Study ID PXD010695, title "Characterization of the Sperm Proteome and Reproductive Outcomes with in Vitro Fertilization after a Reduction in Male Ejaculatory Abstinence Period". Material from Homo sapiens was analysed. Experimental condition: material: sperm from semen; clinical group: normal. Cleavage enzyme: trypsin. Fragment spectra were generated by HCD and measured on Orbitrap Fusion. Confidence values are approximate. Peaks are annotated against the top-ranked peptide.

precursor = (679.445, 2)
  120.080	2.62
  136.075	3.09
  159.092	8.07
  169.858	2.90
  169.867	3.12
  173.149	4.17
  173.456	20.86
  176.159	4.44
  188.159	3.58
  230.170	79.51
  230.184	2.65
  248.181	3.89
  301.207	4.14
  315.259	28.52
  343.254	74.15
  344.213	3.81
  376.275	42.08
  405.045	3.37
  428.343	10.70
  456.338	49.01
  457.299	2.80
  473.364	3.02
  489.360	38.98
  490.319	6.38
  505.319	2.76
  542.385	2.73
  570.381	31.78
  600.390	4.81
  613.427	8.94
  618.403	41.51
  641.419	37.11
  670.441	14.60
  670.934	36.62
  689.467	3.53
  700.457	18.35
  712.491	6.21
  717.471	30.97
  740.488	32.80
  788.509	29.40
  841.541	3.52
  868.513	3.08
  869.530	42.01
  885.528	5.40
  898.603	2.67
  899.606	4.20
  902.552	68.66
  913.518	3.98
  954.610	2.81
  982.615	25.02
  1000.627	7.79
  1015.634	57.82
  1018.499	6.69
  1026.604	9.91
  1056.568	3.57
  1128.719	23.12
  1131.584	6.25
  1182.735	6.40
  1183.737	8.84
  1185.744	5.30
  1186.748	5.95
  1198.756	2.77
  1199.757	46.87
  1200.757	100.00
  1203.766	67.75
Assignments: 376.275 -> y1 | 489.360 -> y2 | 618.403 -> y3 | 717.471 -> y4 | 788.509 -> y5 | 902.552 -> y6 | 1015.634 -> y7 | 343.254 -> b1 | 456.338 -> b2 | 570.381 -> b3 | 641.419 -> b4 | 740.488 -> b5 | 869.530 -> b6 | 982.615 -> b7 | 600.390 -> y3-H2O | 885.528 -> y6-NH3 | 315.259 -> a1 | 428.343 -> a2 | 542.385 -> a3 | 613.427 -> a4 | 712.491 -> a5 | 670.441 -> prec-H2O^2 | 670.934 -> prec-NH3^2 | 230.170 -> whole tag
What it could be:
1. [+229.1629]-LINAVELK[+229.1629] (confidence 0.99)
Mods: a TMT 6/10/11-plex tag on the N-terminus and a TMT 6/10/11-plex tag on K8; Share of listed intensity explained: 65%; Bond coverage: 7 of 7; From protein: Methionine--tRNA ligase, cytoplasmic (MARS1, P56192); Residues: 424-431; Taxon: Homo sapiens